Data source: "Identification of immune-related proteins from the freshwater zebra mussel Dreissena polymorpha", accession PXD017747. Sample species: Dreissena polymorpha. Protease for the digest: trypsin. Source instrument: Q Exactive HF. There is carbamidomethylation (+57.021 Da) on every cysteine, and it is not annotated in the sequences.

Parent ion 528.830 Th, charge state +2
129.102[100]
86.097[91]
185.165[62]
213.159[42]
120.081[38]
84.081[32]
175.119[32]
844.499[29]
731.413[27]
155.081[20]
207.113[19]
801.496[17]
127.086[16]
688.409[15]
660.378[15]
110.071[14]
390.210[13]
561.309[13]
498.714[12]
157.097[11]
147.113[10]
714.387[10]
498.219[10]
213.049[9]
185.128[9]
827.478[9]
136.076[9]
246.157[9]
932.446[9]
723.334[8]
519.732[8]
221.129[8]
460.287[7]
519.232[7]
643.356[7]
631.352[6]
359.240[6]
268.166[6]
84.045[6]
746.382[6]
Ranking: {"VIIAVK(carb)AGSR": 0.90}
Formula: C46H85N15O13 | Bond coverage: 6 of 9 | From protein: Peptidase M16 N-terminal domain-containing protein (DPMN_026817, A0A9D4LU38) | Observed mass: 1055.645 Da
Labelled peaks: 86.097 (imm. L/I) | 185.165 (a2) | 213.159 (b2) | 175.119 (y1) | 844.499 (y8) | 731.413 (y7) | 660.378 (y6) | 390.210 (y4) | 561.309 (y5) | 714.387 (y7-17) | 185.128 (internal IA) | 827.478 (y8-17) | 643.356 (y6-17)